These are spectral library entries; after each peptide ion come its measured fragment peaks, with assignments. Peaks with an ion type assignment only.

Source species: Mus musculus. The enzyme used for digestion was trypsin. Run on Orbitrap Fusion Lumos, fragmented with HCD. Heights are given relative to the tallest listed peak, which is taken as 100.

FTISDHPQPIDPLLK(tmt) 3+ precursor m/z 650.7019
(120.081 m/z, 32) immonium F
(183.149 m/z, 27) internal PI-CO
(185.092 m/z, 4) internal DP-CO
(211.144 m/z, 10) internal PI
(213.087 m/z, 3) internal DP
(221.129 m/z, 22) a2
(226.119 m/z, 15) internal PQ
(230.170 m/z, 24) tag ion
(231.113 m/z, 7) b2-H2O
(235.119 m/z, 3) internal HP
(249.123 m/z, 12) b2
(322.115 m/z, 4) internal SDH-H2O
(326.171 m/z, 19) internal PID
(340.125 m/z, 8) internal SDH
(344.197 m/z, 3) b3-H2O
(350.252 m/z, 6) y4++
(363.178 m/z, 3) internal HPQ
(376.276 m/z, 71) y1
(453.210 m/z, 8) internal ISDH
(489.360 m/z, 100) y2
(551.283 m/z, 11) internal PQPID
(602.444 m/z, 34) y3
(673.331 m/z, 13) a6
(683.315 m/z, 7) b6-H2O
(699.497 m/z, 86) y4
(701.325 m/z, 19) b6
(814.524 m/z, 19) y5
(898.442 m/z, 7) a8
(908.425 m/z, 4) b8-H2O
(926.436 m/z, 28) b8
(1024.660 m/z, 11) y7
(1108.578 m/z, 4) a10
(1136.572 m/z, 5) b10
(1249.771 m/z, 4) y9
(1251.600 m/z, 19) b11
Assignment confidence: confident